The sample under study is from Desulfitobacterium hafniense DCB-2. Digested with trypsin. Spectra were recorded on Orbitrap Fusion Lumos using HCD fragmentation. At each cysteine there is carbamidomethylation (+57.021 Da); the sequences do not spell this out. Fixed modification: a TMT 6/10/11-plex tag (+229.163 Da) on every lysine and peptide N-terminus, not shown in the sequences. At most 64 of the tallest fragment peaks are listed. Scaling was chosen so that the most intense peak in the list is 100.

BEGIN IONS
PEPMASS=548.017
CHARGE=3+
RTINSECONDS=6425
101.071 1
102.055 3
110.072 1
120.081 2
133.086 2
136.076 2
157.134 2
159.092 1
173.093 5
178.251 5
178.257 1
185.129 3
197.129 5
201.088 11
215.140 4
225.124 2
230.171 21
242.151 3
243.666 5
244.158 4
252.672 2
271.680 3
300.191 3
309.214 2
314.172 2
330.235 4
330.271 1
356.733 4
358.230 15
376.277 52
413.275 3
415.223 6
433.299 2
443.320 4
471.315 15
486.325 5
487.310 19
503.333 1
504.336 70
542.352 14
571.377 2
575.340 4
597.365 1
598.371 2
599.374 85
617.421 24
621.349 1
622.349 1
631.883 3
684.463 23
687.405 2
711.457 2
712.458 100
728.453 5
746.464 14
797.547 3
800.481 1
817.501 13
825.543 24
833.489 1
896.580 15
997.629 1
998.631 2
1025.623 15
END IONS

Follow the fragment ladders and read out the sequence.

The neutral mass of the precursor (m/z 548.017, 3+) is 1641.029 Da.

y series from the C-terminal end, starting value H2O + H+ (19.018):
y1 376.277: +357.259 = K(+229.16)
y2 504.336: +128.059 = Q
y3 617.421: +113.085 = L/I
y4 746.464: +129.043 = E
y5 817.501: +71.037 = A
Whole peptide (MH+) minus the last y ion: 824.54 = an unassigned stretch

b series, N-terminal residue first, counted from a proton (1.007):
b1 358.230: +357.223 = Q with the terminal +229.16
b2 471.315: +113.085 = L/I
b3 542.352: +71.037 = A
b4 599.374: +57.022 = G
b5 712.458: +113.084 = L/I
b6 825.543: +113.085 = L/I
b7 896.580: +71.037 = A
b8 1025.623: +129.043 = E
From: last b ion; to: whole peptide (MH+ - H2O); difference: 598.40 = an unassigned stretch

QIAGLIAEIQK is the matched peptide, and its calculated mass is 1641.023 Da. These steps cannot tell L from I.

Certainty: very strong, 99%
Identified fragments: Imm-Q 101.071, Imm-E 102.055, int(IA-CO) 157.134, int(AE-CO) 173.093, int(IA) 185.129, int(AE) 201.088, cleaved tag 230.171, int(IQ) 242.151, y2-NH3 2+ 244.158, y2 2+ 252.672, y3 2+ 309.214, int(IAE) 314.172, a1 330.235, b1 358.230, y1 376.277, a2 443.320, b2 471.315, y2-H2O 486.325, y2-NH3 487.310, y2 504.336, b3 542.352, a4 571.377, b4 599.374, y3 617.421, a5 684.463, b5 712.458, y4-H2O 728.453, y4 746.464, a6 797.547, y5-NH3 800.481, y5 817.501, b6 825.543, b7 896.580, a8 997.629, b8 1025.623